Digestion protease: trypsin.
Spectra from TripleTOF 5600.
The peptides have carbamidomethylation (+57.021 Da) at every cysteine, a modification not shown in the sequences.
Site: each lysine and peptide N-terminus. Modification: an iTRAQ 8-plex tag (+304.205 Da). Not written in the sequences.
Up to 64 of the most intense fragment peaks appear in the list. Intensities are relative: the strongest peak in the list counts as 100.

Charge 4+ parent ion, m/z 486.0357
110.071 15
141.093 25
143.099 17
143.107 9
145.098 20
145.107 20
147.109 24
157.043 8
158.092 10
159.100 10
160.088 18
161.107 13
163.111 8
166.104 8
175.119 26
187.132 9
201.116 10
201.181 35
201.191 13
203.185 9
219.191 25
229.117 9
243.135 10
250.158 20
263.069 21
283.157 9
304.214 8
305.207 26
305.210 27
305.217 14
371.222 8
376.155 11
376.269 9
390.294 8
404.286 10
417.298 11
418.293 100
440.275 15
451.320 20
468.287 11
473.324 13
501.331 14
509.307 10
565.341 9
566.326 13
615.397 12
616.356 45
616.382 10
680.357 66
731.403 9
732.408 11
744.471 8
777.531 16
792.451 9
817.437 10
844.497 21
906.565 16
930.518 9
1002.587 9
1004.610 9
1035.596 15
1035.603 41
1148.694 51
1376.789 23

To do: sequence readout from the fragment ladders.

Neutral mass 1940.114 Da (precursor m/z 486.0357, 4+).

Beginning at water plus a proton (19.018), read the y ions from the C-terminus:
y1 175.119: +156.101 = R
y ion 777.531: +602.412 = an unread stretch
y ion 906.565: +129.034 = E
y ion 1035.603: +129.038 = E
y ion 1148.694: +113.091 = L/I
y ion 1376.789: +228.095 = maybe D + L/I, or E + V, or M + P, or N + N; order not shown
Subtract the last y ion from the whole peptide (MH+): 564.33 = maybe L/I + M(+15.99), or P + Y, after taking off the terminal +304.21; order not shown

b-ion series, N-terminus onward, starting at 1.007 (a proton):
b1 418.293: +417.286 = L/I with the terminal +304.21
b2 565.341: +147.048 = M(+15.99)
b3 680.357: +115.016 = D

b 680.357 plus y 1148.694 differs from the neutral mass plus two protons by 113.08 = L/I

So far the sequence reads LM(+15.99)DLLEE[602.412]R, with masses in place of the unread parts. Mass does not tell L from I, so L stands for either.

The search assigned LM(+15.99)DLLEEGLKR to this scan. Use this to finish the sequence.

- GLK(+304.21): calculated 602.406, observed 602.412
Its calculated mass is 1940.123 Da, and the precursor gives 1940.114.

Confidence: high
Peaks accounted for:
y1-NH3	158.092
y1	175.119
y2++	304.214
tag ion	305.210
int. M(+15.99)DL	376.155
a1	390.294
b1	418.293
b2-CH4SO	501.331
y6-H2O++	509.307
b2	565.341
b3-CH4SO	616.356
b3	680.357
y4	777.531
y5	906.565
y6	1035.603
y7	1148.694
y9	1376.789